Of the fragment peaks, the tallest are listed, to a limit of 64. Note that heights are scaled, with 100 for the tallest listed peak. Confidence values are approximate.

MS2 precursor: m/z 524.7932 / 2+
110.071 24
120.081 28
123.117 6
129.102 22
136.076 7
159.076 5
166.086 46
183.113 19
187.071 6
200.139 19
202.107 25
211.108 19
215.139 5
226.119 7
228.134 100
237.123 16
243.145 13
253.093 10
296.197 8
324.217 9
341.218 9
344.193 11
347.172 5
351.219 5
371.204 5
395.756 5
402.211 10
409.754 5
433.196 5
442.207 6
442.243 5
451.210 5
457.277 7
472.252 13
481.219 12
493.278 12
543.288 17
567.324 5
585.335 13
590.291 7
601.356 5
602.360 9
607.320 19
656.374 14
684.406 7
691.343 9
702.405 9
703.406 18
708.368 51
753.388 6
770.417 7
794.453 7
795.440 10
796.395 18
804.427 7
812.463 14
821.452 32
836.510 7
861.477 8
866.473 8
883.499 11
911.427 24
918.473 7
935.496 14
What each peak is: [(166.086, "y1 +F"), (237.123, "y2 +A"), (493.278, "y4 +KQ"), (607.320, "y5 +N"), (708.368, "y6 +T"), (821.452, "y7 +I"), (935.496, "y8 +N"), (228.134, "b2 +LN"), (341.218, "b3 +I"), (684.406, "b6 +TNK"), (812.463, "b7 +Q"), (883.499, "b8 +A"), (347.172, "y3-H2O"), (590.291, "y5-NH3"), (691.343, "y6-NH3"), (804.427, "y7-NH3"), (918.473, "y8-NH3"), (211.108, "b2-NH3"), (794.453, "b7-H2O"), (795.440, "b7-NH3"), (866.473, "b8-NH3"), (200.139, "a2"), (215.139, "IT internal"), (243.145, "NK internal"), (344.193, "TNK internal"), (371.204, "NKQ internal"), (442.243, "NKQA internal"), (457.277, "ITNK internal"), (472.252, "TNKQ internal"), (120.081, "imm F")]
Assignment: LNITNKQAF
Certainty: 99%
Modified residues: none
Elemental formula: C47H77N13O14
Backbone bonds with an ion: 8 of 8
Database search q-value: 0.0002
Protein: Carbamoyl-phosphate synthase [ammonia], mitochondrial (CPS1, P31327)
Location: 323-331

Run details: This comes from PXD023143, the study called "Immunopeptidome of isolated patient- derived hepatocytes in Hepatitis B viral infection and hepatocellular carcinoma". The analysed material came from Homo sapiens. The workflow contained no protease digestion step. Acquisition details: instrument Orbitrap Fusion Lumos, fragmentation HCD.